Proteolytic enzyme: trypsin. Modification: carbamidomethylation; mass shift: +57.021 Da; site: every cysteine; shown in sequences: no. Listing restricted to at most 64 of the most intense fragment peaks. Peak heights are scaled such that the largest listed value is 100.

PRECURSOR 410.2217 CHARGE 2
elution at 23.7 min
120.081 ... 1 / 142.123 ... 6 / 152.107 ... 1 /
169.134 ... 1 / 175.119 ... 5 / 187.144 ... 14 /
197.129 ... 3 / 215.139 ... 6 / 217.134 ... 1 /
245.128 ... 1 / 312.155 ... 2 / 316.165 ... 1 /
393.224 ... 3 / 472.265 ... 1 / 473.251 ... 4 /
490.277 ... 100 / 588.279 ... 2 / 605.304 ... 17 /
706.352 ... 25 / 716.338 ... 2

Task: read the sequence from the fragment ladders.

At charge 2+, a precursor m/z of 410.2217 gives a neutral mass of 818.429 Da.

y ladder, read from the C-terminal end, beginning with water plus a proton (19.018):
y1 175.119: +156.101 = R
y3 393.224: +218.105 = a gap, perhaps A + F
y4 490.277: +97.053 = P
y5 605.304: +115.027 = D
y6 706.352: +101.048 = T
Step from the last y ion to MH+: 113.08 = L/I

These steps get as far as LTDP<gap 218.105>R, leaving the gaps open. L stands for leucine or isoleucine, which have the same mass.

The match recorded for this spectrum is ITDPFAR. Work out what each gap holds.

218.105 = FA (calculated 218.106)
Its calculated mass is 818.429 Da, and the precursor gives 818.429.

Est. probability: 99%
Annotated peaks: {"y1": 175.119, "y3": 393.224, "y4": 490.277, "y5": 605.304, "y6": 706.352, "b2": 215.139, "y4-H2O": 472.265, "y4-NH3": 473.251, "y5-NH3": 588.279, "b2-H2O": 197.129, "b3-H2O": 312.155, "a2": 187.144, "internal PF-CO": 217.134, "internal PF": 245.128, "internal PFA": 316.165, "F immonium": 120.081}